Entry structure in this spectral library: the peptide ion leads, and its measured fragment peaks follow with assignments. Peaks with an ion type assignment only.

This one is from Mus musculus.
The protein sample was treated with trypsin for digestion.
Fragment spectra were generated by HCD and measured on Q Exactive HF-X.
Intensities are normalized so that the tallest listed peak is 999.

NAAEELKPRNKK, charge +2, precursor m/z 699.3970
129.103 819 y1-H2O
147.113 144 y1
158.092 278 a2
186.087 500 b2
240.097 93 b3-NH3
257.124 359 b3
330.128 117 int(AEE)
386.165 176 b4
496.296 100 int(KPRN)
515.208 383 b5
606.855 341 y10(2+)
626.343 301 b11(2+)
642.404 999 y5
690.384 488 parent-H2O(2+)
690.885 817 parent-NH3(2+)
770.497 287 y6
883.582 412 y7
1012.620 291 y8
Match probability: 99%